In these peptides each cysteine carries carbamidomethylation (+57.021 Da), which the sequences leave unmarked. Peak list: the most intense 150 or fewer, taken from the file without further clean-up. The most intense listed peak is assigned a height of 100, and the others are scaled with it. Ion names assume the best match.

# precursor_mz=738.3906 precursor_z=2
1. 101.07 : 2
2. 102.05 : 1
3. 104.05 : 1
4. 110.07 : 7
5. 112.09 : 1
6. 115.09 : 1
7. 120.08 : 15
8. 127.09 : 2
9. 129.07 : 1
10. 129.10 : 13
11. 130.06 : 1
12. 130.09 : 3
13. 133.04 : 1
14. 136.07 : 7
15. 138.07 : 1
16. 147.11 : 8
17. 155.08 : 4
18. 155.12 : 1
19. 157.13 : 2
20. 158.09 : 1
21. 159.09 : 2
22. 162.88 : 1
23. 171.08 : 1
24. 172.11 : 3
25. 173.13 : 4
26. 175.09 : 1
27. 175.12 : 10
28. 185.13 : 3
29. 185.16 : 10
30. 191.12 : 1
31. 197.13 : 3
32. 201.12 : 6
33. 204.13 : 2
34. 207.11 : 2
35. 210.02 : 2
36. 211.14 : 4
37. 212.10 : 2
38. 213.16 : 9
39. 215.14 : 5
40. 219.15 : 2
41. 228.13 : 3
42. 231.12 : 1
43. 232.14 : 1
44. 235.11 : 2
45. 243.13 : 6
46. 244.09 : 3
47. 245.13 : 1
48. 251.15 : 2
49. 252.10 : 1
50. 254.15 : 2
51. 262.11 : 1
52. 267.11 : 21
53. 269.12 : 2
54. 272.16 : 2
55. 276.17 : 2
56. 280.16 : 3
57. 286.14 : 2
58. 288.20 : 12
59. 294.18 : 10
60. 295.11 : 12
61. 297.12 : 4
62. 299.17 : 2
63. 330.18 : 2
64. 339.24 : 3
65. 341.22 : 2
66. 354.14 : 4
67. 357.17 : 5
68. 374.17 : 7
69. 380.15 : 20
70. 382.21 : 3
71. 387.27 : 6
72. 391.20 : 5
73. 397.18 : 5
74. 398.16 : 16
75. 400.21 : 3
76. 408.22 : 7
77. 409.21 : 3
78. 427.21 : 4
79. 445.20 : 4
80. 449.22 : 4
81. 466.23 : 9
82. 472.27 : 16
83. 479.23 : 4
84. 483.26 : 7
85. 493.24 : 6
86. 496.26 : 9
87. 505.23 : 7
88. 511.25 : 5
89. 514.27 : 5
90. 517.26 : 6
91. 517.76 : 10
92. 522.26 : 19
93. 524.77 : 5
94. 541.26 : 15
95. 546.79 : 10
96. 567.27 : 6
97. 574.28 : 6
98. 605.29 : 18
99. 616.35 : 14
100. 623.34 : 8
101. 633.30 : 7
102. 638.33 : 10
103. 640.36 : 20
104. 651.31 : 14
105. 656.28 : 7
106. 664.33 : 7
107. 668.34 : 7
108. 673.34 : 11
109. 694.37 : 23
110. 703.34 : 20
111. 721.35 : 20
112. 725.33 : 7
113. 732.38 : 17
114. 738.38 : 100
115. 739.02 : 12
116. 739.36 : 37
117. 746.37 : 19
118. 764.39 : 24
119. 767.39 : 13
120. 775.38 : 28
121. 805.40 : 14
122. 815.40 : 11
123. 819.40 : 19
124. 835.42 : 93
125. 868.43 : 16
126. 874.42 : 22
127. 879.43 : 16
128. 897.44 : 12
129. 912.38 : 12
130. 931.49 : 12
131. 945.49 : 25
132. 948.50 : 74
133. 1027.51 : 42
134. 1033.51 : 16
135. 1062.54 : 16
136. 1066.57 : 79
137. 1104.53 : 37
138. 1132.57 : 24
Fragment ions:
m/z 147.11: y1
m/z 294.18: y2
m/z 408.22: y3
m/z 522.26: y4
m/z 651.31: y5
m/z 764.39: y6
m/z 835.42: y7
m/z 948.50: y8
m/z 129.10: y1-H2O
m/z 130.09: y1-NH3
m/z 276.17: y2-H2O
m/z 391.20: y3-NH3
m/z 505.23: y4-NH3
m/z 633.30: y5-H2O
m/z 746.37: y6-H2O
m/z 409.21: y7-H2O 2+
m/z 931.49: y8-NH3
m/z 297.12: b3-NH3
m/z 397.18: b4-H2O
m/z 398.16: b4-NH3
m/z 511.25: b5-NH3
m/z 623.34: b6-H2O
m/z 101.07: a1
m/z 172.11: a2
m/z 357.17: LEN internal
m/z 400.21: ANTL internal
m/z 102.05: imm. E
m/z 120.08: imm. F
Candidates, best first: {"QANTLIALENNFK": 0.99}
PTMs: none; Share of listed intensity explained: 26%; Backbone bonds with an ion: 8 of 12; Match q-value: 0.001; Precursor neutral mass: 1474.767 Da; Order not fixed by the main ion series: Q1-L5

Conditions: Sample: Polytomella sp. SAG 198.80. Conditions of this sample: strain: SAG 198.80; material: cells; medium: HAP medium with acetate (1 gC/L); time: exponential growth phase. The protease used was trypsin. Acquisition instrument: Q Exactive HF.